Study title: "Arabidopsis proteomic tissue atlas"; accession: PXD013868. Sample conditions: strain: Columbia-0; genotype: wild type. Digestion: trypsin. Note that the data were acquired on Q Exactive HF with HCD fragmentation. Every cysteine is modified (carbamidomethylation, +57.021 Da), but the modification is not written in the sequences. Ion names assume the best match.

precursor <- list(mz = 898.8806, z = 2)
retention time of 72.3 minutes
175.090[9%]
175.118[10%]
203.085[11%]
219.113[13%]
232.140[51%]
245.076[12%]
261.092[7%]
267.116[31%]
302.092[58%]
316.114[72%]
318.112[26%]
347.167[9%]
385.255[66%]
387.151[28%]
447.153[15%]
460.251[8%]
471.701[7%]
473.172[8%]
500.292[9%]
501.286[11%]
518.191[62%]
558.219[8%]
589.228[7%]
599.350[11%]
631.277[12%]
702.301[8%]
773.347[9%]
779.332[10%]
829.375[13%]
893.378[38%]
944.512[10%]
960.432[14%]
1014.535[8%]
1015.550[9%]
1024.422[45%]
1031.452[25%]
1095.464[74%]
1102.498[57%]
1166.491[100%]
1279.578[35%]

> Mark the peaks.
175.118 y1 +R, 232.140 y2 +G, 347.167 y3 +D, 460.251 y4 +L, 779.332 y7 +GM[+15.9949]D, 893.378 y8 +N, 1024.422 y9 +M, 1095.464 y10 +A, 1166.491 y11 +A, 1279.578 y12 +I, 203.085 b2 +AM, 318.112 b3 +D, 447.153 b4 +E, 518.191 b5 +A, 631.277 b6 +I, 773.347 b8 +AA, 829.375 y8-64, 1031.452 y10-64, 1102.498 y11-64, 175.090 a2, 245.076 internal DE, 316.114 internal DEA

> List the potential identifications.
1. AMDEAIAAMNGM[+15.9949]DLDGR - near certain, 99%